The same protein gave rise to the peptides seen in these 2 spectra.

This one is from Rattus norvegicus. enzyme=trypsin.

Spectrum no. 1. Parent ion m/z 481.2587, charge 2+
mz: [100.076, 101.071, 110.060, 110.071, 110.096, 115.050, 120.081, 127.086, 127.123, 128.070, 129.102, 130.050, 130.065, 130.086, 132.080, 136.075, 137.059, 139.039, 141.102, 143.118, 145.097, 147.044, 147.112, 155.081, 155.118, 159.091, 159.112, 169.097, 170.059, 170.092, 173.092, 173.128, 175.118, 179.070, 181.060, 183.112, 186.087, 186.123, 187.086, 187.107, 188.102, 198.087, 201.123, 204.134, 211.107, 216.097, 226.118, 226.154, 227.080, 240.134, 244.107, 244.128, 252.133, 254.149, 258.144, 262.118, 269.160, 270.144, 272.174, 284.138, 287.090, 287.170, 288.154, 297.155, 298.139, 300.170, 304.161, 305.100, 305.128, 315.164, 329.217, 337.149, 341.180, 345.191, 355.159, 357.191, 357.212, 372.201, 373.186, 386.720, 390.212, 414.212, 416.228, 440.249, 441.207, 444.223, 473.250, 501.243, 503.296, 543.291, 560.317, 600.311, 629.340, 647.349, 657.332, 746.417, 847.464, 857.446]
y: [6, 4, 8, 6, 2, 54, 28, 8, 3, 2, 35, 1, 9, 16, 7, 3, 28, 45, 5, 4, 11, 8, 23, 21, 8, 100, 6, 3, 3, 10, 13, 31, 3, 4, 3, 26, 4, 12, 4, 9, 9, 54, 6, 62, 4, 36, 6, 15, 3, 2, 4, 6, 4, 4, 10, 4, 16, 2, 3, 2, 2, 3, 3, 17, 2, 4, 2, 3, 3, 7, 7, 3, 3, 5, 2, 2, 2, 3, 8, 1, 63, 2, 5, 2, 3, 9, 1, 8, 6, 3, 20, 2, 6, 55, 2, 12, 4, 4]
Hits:
#1 [Carbamyl]-ATVSGLWGK [90%]
Fragment assignments: 147.11 = y1, 204.13 = y2, 390.21 = y3, 503.30 = y4, 560.32 = y5, 647.35 = y6, 746.42 = y7, 847.46 = y8, 115.05 = b1, 216.10 = b2, 315.16 = b3, 129.10 = y1-H2O, 130.09 = y1-NH3, 186.12 = y2-H2O, 187.11 = y2-NH3, 372.20 = y3-H2O, 373.19 = y3-NH3, 543.29 = y5-NH3, 629.34 = y6-H2O, 198.09 = b2-H2O, 297.16 = b3-H2O, 441.21 = b5-H2O, 188.10 = a2, 287.17 = a3, 173.13 = internal-TV-CO, 183.11 = internal-TV-H2O, 201.12 = internal-TV, 226.12 = internal-VSG-H2O, 240.13 = internal-SGL-H2O, 244.11 = internal-WG, 244.13 = internal-VSG, 258.14 = internal-SGL, 270.14 = internal-TVS-H2O, 272.17 = internal-LW-CO, 288.15 = internal-TVS, 300.17 = internal-LW, 357.19 = internal-GLW, 357.21 = internal-VSGL, 414.21 = internal-GLWG, 444.22 = internal-SGLW, 159.09 = Imm-W

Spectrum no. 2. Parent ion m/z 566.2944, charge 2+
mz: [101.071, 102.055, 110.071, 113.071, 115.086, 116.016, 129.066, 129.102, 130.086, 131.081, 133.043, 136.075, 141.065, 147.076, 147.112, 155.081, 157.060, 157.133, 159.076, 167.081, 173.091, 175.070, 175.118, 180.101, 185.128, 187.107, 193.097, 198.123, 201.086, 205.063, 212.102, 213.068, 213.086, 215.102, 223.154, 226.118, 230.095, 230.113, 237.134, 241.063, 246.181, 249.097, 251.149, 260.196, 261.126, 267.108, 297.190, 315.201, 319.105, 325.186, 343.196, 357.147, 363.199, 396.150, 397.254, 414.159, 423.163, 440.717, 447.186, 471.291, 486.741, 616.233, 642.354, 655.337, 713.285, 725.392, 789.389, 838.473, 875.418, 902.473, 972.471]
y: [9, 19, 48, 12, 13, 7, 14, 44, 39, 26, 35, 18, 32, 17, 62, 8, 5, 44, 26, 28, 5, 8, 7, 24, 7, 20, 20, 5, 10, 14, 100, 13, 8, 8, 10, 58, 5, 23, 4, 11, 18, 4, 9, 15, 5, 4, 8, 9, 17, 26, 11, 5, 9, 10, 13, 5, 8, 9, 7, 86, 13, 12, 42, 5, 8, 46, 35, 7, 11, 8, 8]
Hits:
#1 ASAIM[Oxidation]GNPQVK [99%]
Fragment assignments: 147.11 = y1, 246.18 = y2, 471.29 = y4, 642.35 = y6, 789.39 = y7, 902.47 = y8, 159.08 = b2, 230.11 = b3, 343.20 = b4, 129.10 = y1-H2O, 130.09 = y1-NH3, 725.39 = y7-CH4SO, 838.47 = y8-CH4SO, 141.07 = b2-H2O, 212.10 = b3-H2O, 325.19 = b4-H2O, 131.08 = a2, 315.20 = a4, 319.11 = internal-M[Oxidation]GN, 101.07 = Imm-Q

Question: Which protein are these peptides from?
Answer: Hemoglobin subunit beta-2 (P11517).

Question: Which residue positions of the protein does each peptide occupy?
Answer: ATVSGLWGK (10-18), ASAIMGNPQVK (52-62).

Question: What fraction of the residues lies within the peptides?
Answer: The coverage comes to 20 of 147 residues, or 14%.